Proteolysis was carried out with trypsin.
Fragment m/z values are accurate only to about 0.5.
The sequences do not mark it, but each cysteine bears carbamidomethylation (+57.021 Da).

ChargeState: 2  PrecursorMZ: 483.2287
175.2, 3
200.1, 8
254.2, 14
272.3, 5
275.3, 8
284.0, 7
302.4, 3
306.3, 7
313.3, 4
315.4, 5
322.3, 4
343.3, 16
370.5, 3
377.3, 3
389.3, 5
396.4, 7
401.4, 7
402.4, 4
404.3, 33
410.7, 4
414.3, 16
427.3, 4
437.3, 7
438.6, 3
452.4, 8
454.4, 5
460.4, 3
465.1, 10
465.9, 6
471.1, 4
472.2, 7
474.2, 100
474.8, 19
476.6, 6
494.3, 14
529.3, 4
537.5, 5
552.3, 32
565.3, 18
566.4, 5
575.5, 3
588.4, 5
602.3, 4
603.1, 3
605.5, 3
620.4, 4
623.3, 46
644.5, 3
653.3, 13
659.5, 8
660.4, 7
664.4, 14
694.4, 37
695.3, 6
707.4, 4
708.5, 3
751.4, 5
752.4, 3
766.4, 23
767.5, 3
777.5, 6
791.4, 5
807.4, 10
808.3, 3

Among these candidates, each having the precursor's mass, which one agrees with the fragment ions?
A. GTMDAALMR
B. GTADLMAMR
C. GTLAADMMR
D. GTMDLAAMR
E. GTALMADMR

GTLAADMMR, choice C. b and y ions matched in the spectrum: 8 for A, 9 for B, 15 for C, 8 for D and 10 for E.

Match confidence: 0.99
Fragment annotation: 175.2 (y1+), 254.2 (b3-H2O+), 272.3 (b3+), 306.3 (y2+), 343.3 (b4+), 396.4 (b5-H2O+), 404.3 (y7++), 414.3 (b5+), 437.3 (y3+), 474.2 (parent-H2O++), 529.3 (b6+), 552.3 (y4+), 623.3 (y5+), 660.4 (b7+), 694.4 (y6+), 695.3 (y6+ isotope), 791.4 (b8+), 807.4 (y7+), 808.3 (y7+ isotope)